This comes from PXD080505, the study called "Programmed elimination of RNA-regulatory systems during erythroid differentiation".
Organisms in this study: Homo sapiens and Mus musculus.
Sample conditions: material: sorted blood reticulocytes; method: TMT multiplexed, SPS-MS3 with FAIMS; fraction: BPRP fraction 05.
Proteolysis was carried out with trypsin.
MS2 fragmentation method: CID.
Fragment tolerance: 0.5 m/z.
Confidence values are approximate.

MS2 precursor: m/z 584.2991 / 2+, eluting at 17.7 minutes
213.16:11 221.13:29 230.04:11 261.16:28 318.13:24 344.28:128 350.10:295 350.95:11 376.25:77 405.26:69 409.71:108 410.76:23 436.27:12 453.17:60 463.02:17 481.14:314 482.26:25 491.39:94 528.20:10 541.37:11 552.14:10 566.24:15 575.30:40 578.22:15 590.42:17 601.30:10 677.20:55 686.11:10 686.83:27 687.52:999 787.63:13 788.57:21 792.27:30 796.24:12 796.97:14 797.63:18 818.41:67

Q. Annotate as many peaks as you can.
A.
  376.25 y1 +K[TMT6plex]
  491.39 y2 +D
  687.52 y4 +PV
  344.28 y4++
  818.41 y5 +M
  409.71 y5++
  221.13 b2 +YG
  350.10 b3 +E
  481.14 b4 +M
  578.22 b5 +P
  677.20 b6 +V
  792.27 b7 +D
  453.17 a4
  575.30 precursor-H2O++
  350.95 b3 isotope
  482.26 b4 isotope

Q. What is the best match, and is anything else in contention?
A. YGEMPVDK[TMT6plex]
Certainty: 99%
Could also be: nothing close

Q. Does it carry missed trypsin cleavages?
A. Count: 0.